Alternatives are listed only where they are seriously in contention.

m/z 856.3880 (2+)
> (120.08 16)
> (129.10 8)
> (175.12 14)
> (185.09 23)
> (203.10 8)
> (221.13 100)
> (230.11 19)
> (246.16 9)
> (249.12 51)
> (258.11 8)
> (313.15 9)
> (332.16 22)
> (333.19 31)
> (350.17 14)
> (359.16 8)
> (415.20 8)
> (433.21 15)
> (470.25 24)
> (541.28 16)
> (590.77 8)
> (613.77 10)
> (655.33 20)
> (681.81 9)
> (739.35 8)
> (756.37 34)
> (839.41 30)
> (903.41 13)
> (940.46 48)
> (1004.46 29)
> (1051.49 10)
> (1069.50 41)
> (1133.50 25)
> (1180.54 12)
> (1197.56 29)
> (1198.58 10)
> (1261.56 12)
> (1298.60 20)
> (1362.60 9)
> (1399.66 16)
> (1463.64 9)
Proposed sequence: TFTTQETM(+15.99)TNAHSAR 99%
Mods: oxidation on M8
Chemical formula: C69H110N22O27S
Bonds covered: 13 of 14
Organism: Escherichia coli
Neutral mass: 1710.761 Da
Residues the ladder does not order: T1-F2
Fragment annotation:
120.08	immonium F
175.12	y(1)
185.09	TT-H2O internal
203.10	TT internal
221.13	a(2)
230.11	TQ internal
246.16	y(2)
249.12	b(2)
258.11	QE internal
332.16	b(3)-H2O
333.19	y(3)
350.17	b(3)
359.16	TQE internal
433.21	b(4)-H2O
470.25	y(4)
541.28	y(5)
655.33	y(6)
739.35	y(7)-NH3
756.37	y(7)
839.41	y(8)-CH4SO
903.41	y(8)
940.46	y(9)-CH4SO
1004.46	y(9)
1069.50	y(10)-CH4SO
1133.50	y(10)
1197.56	y(11)-CH4SO
1261.56	y(11)
1298.60	y(12)-CH4SO
1362.60	y(12)
1399.66	y(13)-CH4SO
1463.64	y(13)

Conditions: The sample was taken from Escherichia coli. The peptides result from digestion with trypsin. Instrument and fragmentation method: Q Exactive, HCD.